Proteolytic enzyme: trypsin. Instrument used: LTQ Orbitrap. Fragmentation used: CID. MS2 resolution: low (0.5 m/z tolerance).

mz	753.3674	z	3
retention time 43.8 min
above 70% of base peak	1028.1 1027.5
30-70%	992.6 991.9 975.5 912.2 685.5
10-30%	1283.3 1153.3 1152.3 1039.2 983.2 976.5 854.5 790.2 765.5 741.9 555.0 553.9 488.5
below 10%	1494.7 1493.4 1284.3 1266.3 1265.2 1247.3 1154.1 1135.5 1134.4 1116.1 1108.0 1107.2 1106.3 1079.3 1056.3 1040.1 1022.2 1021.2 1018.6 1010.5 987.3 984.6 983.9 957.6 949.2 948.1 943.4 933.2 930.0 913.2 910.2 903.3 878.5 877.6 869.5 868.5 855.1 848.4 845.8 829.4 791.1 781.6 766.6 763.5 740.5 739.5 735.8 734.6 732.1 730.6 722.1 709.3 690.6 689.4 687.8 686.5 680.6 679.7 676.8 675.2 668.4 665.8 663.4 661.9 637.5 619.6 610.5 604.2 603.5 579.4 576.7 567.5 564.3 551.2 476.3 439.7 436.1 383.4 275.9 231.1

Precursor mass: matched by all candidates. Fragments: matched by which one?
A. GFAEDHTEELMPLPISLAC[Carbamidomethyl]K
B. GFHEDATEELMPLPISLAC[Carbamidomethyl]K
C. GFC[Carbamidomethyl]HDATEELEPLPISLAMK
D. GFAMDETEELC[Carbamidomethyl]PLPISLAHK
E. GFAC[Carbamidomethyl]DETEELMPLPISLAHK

E, GFAC[Carbamidomethyl]DETEELMPLPISLAHK. Per candidate, the matched b and y ions number 9 for A, 6 for B, 7 for C, 18 for D and 29 for E.

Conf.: 0.99
Fragment assignments: 275.9: b3, 383.4: y7++, 436.1: b4, 488.5: y9++, 551.2: b5, 553.9: y10++, 576.7: b10++, 610.5: y11++, 661.9: y17+++ or b6-H2O, 668.4: y6, 685.5: y18+++, 739.5: y13++, 765.5: y7, 766.6: y7 iso1, 790.2: y14++, 854.5: y15++, 910.2: b8, 912.2: y16++, 975.5: y9, 976.5: y9 iso1, 983.2: y17-H2O++ or y17-NH3++, 991.9: y17++, 1027.5: y18++, 1039.2: b9, 1040.1: b9 iso1, 1106.3: y10, 1107.2: y10 iso1, 1134.4: b10-H2O, 1135.5: b10-H2O iso1, 1152.3: b10, 1153.3: b10 iso1, 1265.2: b11-H2O, 1266.3: b11-H2O iso1, 1283.3: b11, 1284.3: b11 iso1, 1493.4: b13